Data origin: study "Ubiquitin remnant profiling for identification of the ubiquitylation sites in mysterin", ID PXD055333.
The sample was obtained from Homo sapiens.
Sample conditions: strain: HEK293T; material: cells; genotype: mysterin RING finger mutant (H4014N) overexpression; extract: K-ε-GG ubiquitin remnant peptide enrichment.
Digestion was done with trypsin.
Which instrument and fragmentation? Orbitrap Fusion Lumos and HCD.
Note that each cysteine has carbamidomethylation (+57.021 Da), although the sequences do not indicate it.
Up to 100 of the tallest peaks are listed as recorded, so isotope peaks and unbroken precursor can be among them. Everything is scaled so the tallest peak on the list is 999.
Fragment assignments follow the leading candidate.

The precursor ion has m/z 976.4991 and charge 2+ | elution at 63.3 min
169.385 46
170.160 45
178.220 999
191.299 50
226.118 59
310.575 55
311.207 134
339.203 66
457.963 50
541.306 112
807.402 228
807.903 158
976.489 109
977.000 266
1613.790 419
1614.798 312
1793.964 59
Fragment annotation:
1613.790 y14
1614.798 y14 iso1
807.402 y14++
807.903 y14++ iso1
311.207 a4
541.306 y5
339.203 b4
226.118 b3
Best match: APGIPSGMETLK[+114.0429]DTPAPR, 0.60; or another sequence or form, 0.40